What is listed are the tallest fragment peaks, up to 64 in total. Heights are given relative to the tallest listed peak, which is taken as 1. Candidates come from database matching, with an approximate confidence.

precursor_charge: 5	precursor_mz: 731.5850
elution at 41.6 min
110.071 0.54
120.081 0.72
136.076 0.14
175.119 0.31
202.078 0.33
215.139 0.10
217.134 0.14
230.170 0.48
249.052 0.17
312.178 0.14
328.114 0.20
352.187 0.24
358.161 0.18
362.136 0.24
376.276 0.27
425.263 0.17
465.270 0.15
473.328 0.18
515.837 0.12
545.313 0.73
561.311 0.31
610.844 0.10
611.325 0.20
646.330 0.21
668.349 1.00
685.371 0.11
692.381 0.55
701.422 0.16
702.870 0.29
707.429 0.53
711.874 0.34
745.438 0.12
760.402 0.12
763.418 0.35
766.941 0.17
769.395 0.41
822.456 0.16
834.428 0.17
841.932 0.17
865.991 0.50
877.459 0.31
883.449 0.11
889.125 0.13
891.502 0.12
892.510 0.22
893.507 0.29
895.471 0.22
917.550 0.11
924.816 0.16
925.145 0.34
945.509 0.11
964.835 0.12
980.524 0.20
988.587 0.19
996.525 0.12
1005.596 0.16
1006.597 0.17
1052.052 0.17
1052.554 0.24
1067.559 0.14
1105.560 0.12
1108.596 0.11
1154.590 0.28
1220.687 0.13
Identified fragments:
175.12 y1 +R
312.18 y2 +H
425.26 y3 +L
611.33 y5 +GE
668.35 y6 +G
769.40 y7 +T
996.53 y9 +NL
1067.56 y10 +A
1154.59 y11 +S
646.33 y12 2+ +H
883.45 y16 2+
545.31 b3 +[+229.1629]-VTD
692.38 b4 +F
763.42 b5 +A
877.46 b6 +N
895.47 b12 2+
1052.05 b15 2+ +VVD
1108.60 b16 2+ +L
924.82 b21 3+
215.14 internal LT
328.11 internal PDD
685.37 internal DK[+229.1629]PD
110.07 immonium H
120.08 immonium F
230.17 intact tag
925.15 b21 3+ M+1
1052.55 b15 2+ M+1
Candidate: [+229.1629]-VTDFANLDK[+229.1629]PDDVVDLFHSANLTGGELHR
Confidence in the match: 99%
Modifications: a TMT 6/10/11-plex tag on the N-terminus and a TMT 6/10/11-plex tag on K9
Chemical formula: C156[13C]8H255N41[15N]2O51
Theoretical neutral mass: 3652.8891 Da
Precursor error: -0.1 ppm
Intensity explained: 53%
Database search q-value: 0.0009
Neutral mass: 3652.889 Da
Peptide ends: one end was not made by the enzyme
Order not shown by the fragments: V1-D3, L7-D12, V14-D15, G25-E26

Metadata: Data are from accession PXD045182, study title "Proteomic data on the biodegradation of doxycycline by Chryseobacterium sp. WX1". Sample species: Chryseobacterium sp. P567. The sample: strain: WX1; material: cells; time: 24 h; medium: doxycycline degradation medium. Cleaved with trypsin. The measurements used Orbitrap Exploris 480 as the mass spectrometer and HCD for fragmentation.